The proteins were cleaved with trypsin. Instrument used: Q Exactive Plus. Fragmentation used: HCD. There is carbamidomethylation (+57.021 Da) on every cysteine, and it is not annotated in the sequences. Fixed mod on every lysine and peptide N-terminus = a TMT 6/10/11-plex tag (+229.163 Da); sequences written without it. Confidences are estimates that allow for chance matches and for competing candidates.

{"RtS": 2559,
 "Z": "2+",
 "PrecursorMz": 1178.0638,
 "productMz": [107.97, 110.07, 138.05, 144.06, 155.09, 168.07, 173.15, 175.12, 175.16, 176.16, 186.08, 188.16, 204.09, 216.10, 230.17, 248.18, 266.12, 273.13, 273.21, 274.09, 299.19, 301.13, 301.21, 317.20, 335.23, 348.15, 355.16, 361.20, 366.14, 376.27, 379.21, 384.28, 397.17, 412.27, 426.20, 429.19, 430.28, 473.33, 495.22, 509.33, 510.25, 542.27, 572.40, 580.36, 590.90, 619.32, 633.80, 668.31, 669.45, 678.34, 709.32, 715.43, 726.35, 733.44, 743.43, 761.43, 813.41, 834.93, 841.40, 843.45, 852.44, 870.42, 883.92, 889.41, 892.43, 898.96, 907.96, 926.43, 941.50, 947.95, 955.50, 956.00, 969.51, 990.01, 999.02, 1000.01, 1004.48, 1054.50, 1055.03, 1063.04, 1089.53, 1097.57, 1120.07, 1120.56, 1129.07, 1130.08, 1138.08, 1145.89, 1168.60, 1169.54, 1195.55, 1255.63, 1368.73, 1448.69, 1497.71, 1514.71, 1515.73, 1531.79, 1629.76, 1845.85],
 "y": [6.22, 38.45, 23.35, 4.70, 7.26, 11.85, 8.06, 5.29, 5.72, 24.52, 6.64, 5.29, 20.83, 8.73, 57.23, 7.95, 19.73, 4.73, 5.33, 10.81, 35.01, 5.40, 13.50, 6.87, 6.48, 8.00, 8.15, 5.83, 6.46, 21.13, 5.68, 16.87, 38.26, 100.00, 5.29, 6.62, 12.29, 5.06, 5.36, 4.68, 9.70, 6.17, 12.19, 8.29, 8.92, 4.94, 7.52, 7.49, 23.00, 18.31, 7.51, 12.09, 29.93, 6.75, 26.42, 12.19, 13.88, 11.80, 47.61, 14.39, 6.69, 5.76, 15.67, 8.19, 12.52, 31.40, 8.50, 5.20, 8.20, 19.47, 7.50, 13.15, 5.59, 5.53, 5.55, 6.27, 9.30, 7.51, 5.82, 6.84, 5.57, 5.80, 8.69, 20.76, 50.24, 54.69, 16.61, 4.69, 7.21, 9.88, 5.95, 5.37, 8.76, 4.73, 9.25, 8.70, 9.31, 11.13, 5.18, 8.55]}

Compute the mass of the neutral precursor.
Neutral mass: 2354.113 Da; formula: (m/z − 1.00728) × 2.

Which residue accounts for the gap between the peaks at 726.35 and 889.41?
The difference is 163.06, which corresponds to tyrosine (Y), residue mass 163.06.

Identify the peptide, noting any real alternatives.
- S[+79.9663]LPAYPEQASLYHQISQN - secure, 99%

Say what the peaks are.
{"immonium H": 110.07, "int SQ": 216.10, "intact tag": 230.17, "int HQ": 266.12, "int YH-CO": 273.13, "int YH": 301.13, "y3": 348.15, "int PEQ": 355.16, "int HQI": 379.21, "b1": 397.17, "b2-H3PO4": 412.27, "int PEQA": 426.20, "int YHQ": 429.19, "b3-H3PO4": 509.33, "b2": 510.25, "int LYHQ": 542.27, "b4-H3PO4": 580.36, "b4": 678.34, "y6-NH3": 709.32, "y6": 726.35, "b5-H3PO4": 743.43, "a5": 813.41, "b13-H3PO4++": 834.93, "b5": 841.40, "b13++": 883.92, "y7": 889.41, "b14-H3PO4++": 898.96, "b14++": 947.95, "b15-H3PO4++": 955.50, "b15-H3PO4++ 13C": 956.00, "b7-H3PO4": 969.51, "b16-H3PO4++": 999.02, "b15++": 1004.48, "b17-H3PO4++": 1063.04, "y9": 1089.53, "b8-H3PO4": 1097.57, "p-H3PO4++": 1129.07, "p-NH3++": 1169.54, "b8": 1195.55, "b10-H3PO4": 1255.63, "b11-H3PO4": 1368.73, "b11-H2O": 1448.69, "y13-NH3": 1497.71, "y13": 1514.71, "b12-H3PO4": 1531.79, "b12": 1629.76, "y16": 1845.85}

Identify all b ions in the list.
b1, b2, b4, b5, b8, b12, b13, b14 and b15.